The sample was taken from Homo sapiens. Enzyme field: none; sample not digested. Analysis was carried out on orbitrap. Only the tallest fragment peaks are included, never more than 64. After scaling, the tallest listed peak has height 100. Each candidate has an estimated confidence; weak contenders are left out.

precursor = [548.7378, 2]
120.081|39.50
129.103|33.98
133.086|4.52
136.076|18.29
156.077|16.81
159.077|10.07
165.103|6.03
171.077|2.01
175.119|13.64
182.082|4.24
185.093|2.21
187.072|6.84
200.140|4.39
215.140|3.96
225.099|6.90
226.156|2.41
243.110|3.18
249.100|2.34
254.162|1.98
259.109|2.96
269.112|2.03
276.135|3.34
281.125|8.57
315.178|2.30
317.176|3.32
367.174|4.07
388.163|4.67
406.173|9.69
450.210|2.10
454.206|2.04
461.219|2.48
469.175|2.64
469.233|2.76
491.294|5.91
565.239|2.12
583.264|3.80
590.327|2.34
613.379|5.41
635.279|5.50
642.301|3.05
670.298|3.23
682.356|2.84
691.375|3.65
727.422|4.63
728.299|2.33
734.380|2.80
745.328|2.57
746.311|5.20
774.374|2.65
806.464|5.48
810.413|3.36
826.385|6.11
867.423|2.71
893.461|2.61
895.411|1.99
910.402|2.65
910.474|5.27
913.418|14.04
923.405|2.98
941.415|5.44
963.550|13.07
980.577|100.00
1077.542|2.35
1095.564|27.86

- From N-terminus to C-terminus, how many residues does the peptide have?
  It has 9 residues.

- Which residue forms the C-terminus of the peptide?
  Y (tyrosine).

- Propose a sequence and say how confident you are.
  - GEFQTQHSY, 99%

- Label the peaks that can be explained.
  {"120.081": "imm(F)", "136.076": "imm(Y)", "159.077": "a(2)", "406.173": "y(3)", "187.072": "b(2)", "635.279": "y(5)", "746.311": "y(6)-17", "388.163": "y(3)-18", "182.082": "y(1)", "367.174": "internal-TQH", "259.109": "y(4)-17(2+)", "910.402": "y(7)", "745.328": "y(6)-18", "454.206": "internal-TQHS", "269.112": "y(2)"}

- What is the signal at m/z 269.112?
  The peak at m/z 269.112 is the ion y(2), which here means the last 2 residues (SY), charge 1+.

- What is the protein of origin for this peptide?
  Spatacsin (SPG11, Q96JI7), residues 901 to 909.

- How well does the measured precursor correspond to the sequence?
  That is an error of -1.0 ppm, since the calculated m/z is 548.7383.